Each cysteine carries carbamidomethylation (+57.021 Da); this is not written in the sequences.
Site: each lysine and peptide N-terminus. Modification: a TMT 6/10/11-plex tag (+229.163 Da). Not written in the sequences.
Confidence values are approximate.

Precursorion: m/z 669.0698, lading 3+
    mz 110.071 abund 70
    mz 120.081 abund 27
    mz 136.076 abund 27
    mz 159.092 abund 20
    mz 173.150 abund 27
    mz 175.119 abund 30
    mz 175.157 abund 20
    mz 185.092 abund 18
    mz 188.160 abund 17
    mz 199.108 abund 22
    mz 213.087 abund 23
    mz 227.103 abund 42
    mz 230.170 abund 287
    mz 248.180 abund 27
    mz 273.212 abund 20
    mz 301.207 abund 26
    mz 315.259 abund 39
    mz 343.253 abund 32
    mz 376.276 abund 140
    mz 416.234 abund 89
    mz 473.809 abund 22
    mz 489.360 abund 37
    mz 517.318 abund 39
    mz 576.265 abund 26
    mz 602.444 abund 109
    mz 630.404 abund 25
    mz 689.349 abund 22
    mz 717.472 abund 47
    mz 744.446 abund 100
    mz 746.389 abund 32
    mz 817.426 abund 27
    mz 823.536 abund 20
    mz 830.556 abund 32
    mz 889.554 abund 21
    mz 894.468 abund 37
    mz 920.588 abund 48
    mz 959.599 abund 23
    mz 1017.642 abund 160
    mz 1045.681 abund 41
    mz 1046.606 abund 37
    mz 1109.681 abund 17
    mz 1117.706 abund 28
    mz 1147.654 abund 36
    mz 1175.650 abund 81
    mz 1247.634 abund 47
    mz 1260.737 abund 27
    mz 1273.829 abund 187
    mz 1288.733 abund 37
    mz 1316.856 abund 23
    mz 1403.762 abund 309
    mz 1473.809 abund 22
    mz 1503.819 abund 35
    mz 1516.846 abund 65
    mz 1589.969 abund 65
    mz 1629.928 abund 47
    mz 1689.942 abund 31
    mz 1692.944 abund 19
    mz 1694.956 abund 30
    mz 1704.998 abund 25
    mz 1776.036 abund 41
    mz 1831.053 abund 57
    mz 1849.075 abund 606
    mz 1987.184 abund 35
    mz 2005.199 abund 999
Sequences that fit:
- ADCIKEIDLLK (99%)
Mods: only the fixed ones
Chemical formula: C81[13C]12H160N17[15N]3O25S
Cleavages seen: 10 of 10
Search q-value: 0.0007
Labelled peaks:
    mz 110.071 abund 70 "?"
    mz 120.081 abund 27 "?"
    mz 136.076 abund 27 "?"
    mz 159.092 abund 20 "?"
    mz 173.150 abund 27 "?"
    mz 175.119 abund 30 "?"
    mz 175.157 abund 20 "?"
    mz 185.092 abund 18 "?"
    mz 188.160 abund 17 "?"
    mz 199.108 abund 22 "?"
    mz 213.087 abund 23 "?"
    mz 227.103 abund 42 "?"
    mz 230.170 abund 287 "cleaved tag"
    mz 248.180 abund 27 "?"
    mz 273.212 abund 20 "a1"
    mz 301.207 abund 26 "b1"
    mz 315.259 abund 39 "?"
    mz 343.253 abund 32 "?"
    mz 376.276 abund 140 "y1"
    mz 416.234 abund 89 "b2"
    mz 473.809 abund 22 "?"
    mz 489.360 abund 37 "y2"
    mz 517.318 abund 39 "?"
    mz 576.265 abund 26 "b3"
    mz 602.444 abund 109 "y3"
    mz 630.404 abund 25 "?"
    mz 689.349 abund 22 "b4"
    mz 717.472 abund 47 "y4"
    mz 744.446 abund 100 "?"
    mz 746.389 abund 32 "?"
    mz 817.426 abund 27 "?"
    mz 823.536 abund 20 "?"
    mz 830.556 abund 32 "y5"
    mz 889.554 abund 21 "?"
    mz 894.468 abund 37 "?"
    mz 920.588 abund 48 "?"
    mz 959.599 abund 23 "y6"
    mz 1017.642 abund 160 "?"
    mz 1045.681 abund 41 "?"
    mz 1046.606 abund 37 "b5"
    mz 1109.681 abund 17 "?"
    mz 1117.706 abund 28 "?"
    mz 1147.654 abund 36 "a6"
    mz 1175.650 abund 81 "b6"
    mz 1247.634 abund 47 "?"
    mz 1260.737 abund 27 "a7"
    mz 1273.829 abund 187 "?"
    mz 1288.733 abund 37 "b7"
    mz 1316.856 abund 23 "y7"
    mz 1403.762 abund 309 "b8"
    mz 1473.809 abund 22 "?"
    mz 1503.819 abund 35 "?"
    mz 1516.846 abund 65 "b9"
    mz 1589.969 abund 65 "y9"
    mz 1629.928 abund 47 "b10"
    mz 1689.942 abund 31 "?"
    mz 1692.944 abund 19 "?"
    mz 1694.956 abund 30 "?"
    mz 1704.998 abund 25 "y10"
    mz 1776.036 abund 41 "?"
    mz 1831.053 abund 57 "?"
    mz 1849.075 abund 606 "?"
    mz 1987.184 abund 35 "?"
    mz 2005.199 abund 999 "precursor"

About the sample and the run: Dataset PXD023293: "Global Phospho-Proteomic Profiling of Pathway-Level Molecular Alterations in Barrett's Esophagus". Sample from Homo sapiens. Conditions of this sample: material: esophageal biopsy; multiplexed: Barrett's esophagus, paired adjacent normal and non-Barrett's control biopsies. Digested with trypsin. The measurements were made on Q Exactive HF-X. The software merged each recognised isotope cluster into one peak at charge 1.